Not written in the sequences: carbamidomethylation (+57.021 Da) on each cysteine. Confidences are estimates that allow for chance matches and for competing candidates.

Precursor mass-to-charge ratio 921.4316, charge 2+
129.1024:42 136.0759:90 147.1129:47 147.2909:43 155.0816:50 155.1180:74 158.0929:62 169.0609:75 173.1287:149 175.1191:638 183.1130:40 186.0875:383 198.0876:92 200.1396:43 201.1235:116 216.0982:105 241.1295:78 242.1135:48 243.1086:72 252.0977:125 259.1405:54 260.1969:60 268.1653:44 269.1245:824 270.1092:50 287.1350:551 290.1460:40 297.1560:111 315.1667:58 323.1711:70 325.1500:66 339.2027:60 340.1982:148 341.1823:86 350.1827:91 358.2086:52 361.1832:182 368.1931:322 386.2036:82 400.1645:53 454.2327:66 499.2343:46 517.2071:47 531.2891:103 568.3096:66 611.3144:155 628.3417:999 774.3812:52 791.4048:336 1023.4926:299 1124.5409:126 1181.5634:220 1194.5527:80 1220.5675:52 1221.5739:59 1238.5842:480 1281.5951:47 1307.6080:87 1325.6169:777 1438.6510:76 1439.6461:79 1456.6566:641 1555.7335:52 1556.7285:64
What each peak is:
  175.1191 y(1)
  290.1460 y(2)
  361.1832 y(3)
  531.2891 y(5)
  628.3417 y(6)
  791.4048 y(7)
  1023.4926 y(9)
  1124.5409 y(10)
  1181.5634 y(11)
  1238.5842 y(12)
  1325.6169 y(13)
  1456.6566 y(14)
  1555.7335 y(15)
  186.0875 b(2)
  287.1350 b(3)
  386.2036 b(4)
  611.3144 y(6)-NH3
  774.3812 y(7)-NH3
  1220.5675 y(12)-H2O
  1307.6080 y(13)-H2O
  1438.6510 y(14)-H2O
  169.0609 b(2)-NH3
  269.1245 b(3)-H2O
  270.1092 b(3)-NH3
  368.1931 b(4)-H2O
  499.2343 b(5)-H2O
  158.0929 a(2)
  259.1405 a(3)
  358.2086 a(4)
  155.0816 PG internal
  173.1287 TV-CO internal
  183.1130 TV-H2O internal
  198.0876 NT-H2O internal
  201.1235 TV internal
  216.0982 NT internal
  268.1653 PGI internal
  297.1560 NTV-H2O internal
  315.1667 NTV internal
  339.2027 PGIA internal
  454.2327 PGIAD internal
  136.0759 Imm-Y
  1221.5739 y(12)-H2O iso1
  1439.6461 y(14)-H2O iso1
  1556.7285 y(15) iso1
Matches:
1) ANTVMSGGTTMYPGIADR 99%
PTMs: none; Molecular formula: C76H124N22O27S2; Theoretical neutral mass: 1840.8448 Da; Backbone bonds with an ion: 14 of 17; Cleavage: one end was not made by the enzyme; Order not shown by the fragments: A1-N2, T10-M11, G14-I15

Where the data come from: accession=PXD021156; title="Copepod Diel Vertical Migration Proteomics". The sample: organism: Pleuromamma xiphias; material: whole body (single copepod); setting: open ocean, subtropical Atlantic, plankton tow. Proteins were cut into peptides with trypsin. MS instrument: Q Exactive | fragmentation: HCD.